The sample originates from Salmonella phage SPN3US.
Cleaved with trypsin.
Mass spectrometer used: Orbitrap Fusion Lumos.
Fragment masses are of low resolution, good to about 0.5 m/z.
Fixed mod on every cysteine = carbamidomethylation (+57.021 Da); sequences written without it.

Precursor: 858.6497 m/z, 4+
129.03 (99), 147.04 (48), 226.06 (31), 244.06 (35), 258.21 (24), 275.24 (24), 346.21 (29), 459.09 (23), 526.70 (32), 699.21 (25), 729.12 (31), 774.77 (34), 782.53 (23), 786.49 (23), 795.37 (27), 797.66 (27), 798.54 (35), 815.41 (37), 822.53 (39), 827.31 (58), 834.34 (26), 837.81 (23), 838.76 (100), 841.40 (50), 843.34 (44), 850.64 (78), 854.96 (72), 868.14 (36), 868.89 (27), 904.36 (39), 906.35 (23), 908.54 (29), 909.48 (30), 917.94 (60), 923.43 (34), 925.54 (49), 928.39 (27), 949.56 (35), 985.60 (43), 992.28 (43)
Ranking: {"ENSQEAHEAIRPSDVAVM(ox)AESLKDM(ox)EADAQK": 0.90}
Modified residues: oxidation on M18 and oxidation on M25 | Chemical formula: C139H227N41O56S2 | Theoretical neutral mass: 3430.5617 Da | Precursor mass error: +2.3 ppm | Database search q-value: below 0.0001
What each peak is: 147.04 is y1, 275.24 is y2, 346.21 is y3, 923.43 is y8, 992.28 is y18++, 244.06 is b2, 459.09 is b4, 868.14 is b16++, 917.94 is b17++, 129.03 is y1-H2O, 258.21 is y2-NH3, 906.35 is y8-NH3, 226.06 is b2-H2O, 908.54 is b17-H2O++ or b8-NH3